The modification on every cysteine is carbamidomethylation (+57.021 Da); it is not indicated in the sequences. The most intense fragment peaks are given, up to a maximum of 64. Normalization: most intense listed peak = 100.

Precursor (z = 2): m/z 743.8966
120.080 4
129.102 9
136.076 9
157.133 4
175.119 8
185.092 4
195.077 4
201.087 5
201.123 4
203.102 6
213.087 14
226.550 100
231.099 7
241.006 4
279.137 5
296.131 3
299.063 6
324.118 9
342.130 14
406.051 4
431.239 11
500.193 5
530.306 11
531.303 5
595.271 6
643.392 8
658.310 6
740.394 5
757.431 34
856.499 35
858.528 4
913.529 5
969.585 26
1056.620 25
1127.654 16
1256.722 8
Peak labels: 175.119 (y1), 431.239 (y4), 530.306 (y5), 643.392 (y6), 757.431 (y7), 856.499 (y8), 969.585 (y9), 1056.620 (y10), 1127.654 (y11), 231.099 (b2), 213.087 (b2-18), 342.130 (b3-18), 500.193 (b5-18), 203.102 (a2), 201.087 (internal EA), 201.123 (internal SL)
Top hit: ETEASLVNLVNAAR, probability 99%
Modifications: none
Formula: C62H107N19O23
Cleavages seen: 10 of 13
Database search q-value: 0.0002

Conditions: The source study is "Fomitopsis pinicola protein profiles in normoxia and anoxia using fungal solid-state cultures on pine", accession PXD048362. Sample: Fomitopsis pinicola. The digesting enzyme was trypsin. Note that the instrument was Orbitrap Exploris 480.